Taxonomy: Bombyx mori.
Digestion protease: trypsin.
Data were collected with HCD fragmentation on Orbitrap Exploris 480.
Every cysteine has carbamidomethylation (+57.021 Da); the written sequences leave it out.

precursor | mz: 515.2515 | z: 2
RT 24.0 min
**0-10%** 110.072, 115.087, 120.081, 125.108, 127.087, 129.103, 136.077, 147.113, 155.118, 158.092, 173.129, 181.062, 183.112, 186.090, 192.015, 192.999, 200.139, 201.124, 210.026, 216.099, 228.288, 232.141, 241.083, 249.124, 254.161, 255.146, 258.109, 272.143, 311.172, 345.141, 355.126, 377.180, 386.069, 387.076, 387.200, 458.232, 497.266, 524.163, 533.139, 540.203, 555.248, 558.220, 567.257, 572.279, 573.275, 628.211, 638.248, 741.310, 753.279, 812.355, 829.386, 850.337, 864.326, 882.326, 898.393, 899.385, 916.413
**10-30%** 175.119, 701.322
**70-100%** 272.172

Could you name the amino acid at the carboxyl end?
R, arginine.

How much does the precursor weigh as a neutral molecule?
1028.488 Da; that is (m/z − 1.00728) times 2.

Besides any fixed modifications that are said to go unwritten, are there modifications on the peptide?
None.

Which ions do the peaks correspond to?
y(1)-NH3 = 158.09, a(2) = 173.13, y(1) = 175.12, b(2)-H2O = 183.11, b(2) = 201.12, int. SQ = 216.10, y(2)-H2O = 254.16, y(2)-NH3 = 255.15, int. QE = 258.11, y(2) = 272.17, b(3)-H2O = 311.17, int. SQE = 345.14, y(3) = 387.20, y(5) = 572.28, y(6) = 701.32, b(7)-NH3 = 741.31, y(7)-NH3 = 812.36, y(7) = 829.39, y(8)-NH3 = 899.39, y(8) = 916.41

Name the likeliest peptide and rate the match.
{"LSQENADPR": "very high"}

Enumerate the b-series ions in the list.
b2.

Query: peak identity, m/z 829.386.
Identity of m/z 829.386: y(7) - the last 7 residues (QENADPR), charge 1+.

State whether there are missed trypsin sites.
Count: 0.